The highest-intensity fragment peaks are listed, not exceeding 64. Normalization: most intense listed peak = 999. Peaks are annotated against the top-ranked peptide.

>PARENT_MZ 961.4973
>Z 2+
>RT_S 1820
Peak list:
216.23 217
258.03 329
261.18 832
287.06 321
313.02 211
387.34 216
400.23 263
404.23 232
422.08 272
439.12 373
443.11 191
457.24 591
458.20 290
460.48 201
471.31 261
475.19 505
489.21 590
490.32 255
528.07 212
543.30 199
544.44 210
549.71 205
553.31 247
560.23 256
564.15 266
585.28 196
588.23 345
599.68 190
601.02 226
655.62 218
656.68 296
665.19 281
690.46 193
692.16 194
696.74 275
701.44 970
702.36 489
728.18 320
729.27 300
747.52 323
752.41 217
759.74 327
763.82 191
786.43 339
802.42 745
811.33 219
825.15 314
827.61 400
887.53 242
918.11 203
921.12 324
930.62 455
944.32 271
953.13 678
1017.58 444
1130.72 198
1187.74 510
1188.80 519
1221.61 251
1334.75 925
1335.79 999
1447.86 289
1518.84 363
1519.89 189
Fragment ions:
261.18	y2
489.21	y4
701.44	y6
802.42	y7
930.62	y8
1017.58	y9
1130.72	y10
1187.74	y11
1334.75	y12
1447.86	y13
1518.84	y14
918.11	y17^2+
404.23	b4
475.19	b5
588.23	b6
1221.61	b12
471.31	y4-H2O
258.03	b3-H2O
387.34	b4-NH3
457.24	b5-H2O
887.53	b9-H2O
560.23	a6
490.32	y4 13C
702.36	y6 13C
1519.89	y14 13C
Candidates, best first:
- STSQAIFGLSKTPDQ(+0.98)VNK, fairly confident
- STSQAIFGLSKTPDQVN(+0.98)K, doubtful
The peaks do not settle the modification site.
PTMs: deamidation on Q15 | Elemental formula: C83H136N22O30 | Precursor mass error: +0.4 ppm | Intensity explained: 48% | Source protein: Extracellular solute-binding protein family 1 (Ccel_1133, B8HZZ0) | Protein's organism: Ruminiclostridium cellulolyticum | Observed mass: 1920.980 Da | Order not fixed by the main ion series: T2-Q4, P13-D14, Q15-V16, N17-K18

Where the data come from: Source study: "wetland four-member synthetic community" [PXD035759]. Experimental condition: organism: Ruminiclostridium cellulolyticum + Desulfovibrio vulgaris + Methanospirillum hungatei + Methanosaeta concilii; strain: H10 + Hildenborough + JF-1 + GP6; material: cells (quad-culture cell pellet); medium: modified VM medium with 10 g/L cellulose. Proteolytic enzyme: trypsin. Mass spectrometer: LTQ Orbitrap Elite. Fragmentation method: HCD. Expect fragment mass errors of up to 0.5 m/z.